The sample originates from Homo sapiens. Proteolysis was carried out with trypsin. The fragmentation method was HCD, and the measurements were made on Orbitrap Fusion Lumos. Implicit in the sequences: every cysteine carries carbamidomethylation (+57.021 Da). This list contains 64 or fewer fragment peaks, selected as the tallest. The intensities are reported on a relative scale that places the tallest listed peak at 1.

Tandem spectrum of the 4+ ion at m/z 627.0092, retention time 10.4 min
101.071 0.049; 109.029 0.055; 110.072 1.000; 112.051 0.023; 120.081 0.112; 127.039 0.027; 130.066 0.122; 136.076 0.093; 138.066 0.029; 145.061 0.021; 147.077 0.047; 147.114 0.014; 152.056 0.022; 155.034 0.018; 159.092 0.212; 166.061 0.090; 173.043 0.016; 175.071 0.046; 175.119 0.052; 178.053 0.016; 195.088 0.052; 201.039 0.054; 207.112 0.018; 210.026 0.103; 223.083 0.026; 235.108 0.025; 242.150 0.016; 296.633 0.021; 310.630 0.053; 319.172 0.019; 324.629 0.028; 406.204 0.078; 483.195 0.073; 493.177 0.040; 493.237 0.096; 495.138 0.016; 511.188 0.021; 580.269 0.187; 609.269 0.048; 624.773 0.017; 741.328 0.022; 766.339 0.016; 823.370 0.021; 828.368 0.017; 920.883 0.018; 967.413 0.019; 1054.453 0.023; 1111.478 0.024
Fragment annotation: y1+ 175.12, y3+ 319.17, y4+ 406.20, y5+ 493.24, y6+ 580.27, y8+ 823.37, y11+ 1054.45, y12+ 1111.48, y13++ 624.77, b1+ 166.06, b2+ 223.08, b6+ 511.19, b7++ 324.63, y19-NH3++ 920.88, b6-H2O+ 493.18, a1+ 138.07, a2+ 195.09, a6+ 483.20, int. GS 145.06, int. SS-CO 147.08, int. SS 175.07, imm(Q) 101.07, imm(H) 110.07, imm(Y) 136.08, imm(W) 159.09
Rank 1: (+27.99)-HGSGSGHSSSYGQHGSGSGWSSSSGR (prob. 35%); else HGS(+27.99)GSGHSSSYGQHGSGSGWSSSSGR (prob. 15%); else HGSGS(+27.99)GHSSSYGQHGSGSGWSSSSGR (prob. 15%); else HGSGSGHSS(+27.99)SYGQHGSGSGWSSSSGR (prob. 5%)
Same sequence; the site is what is uncertain.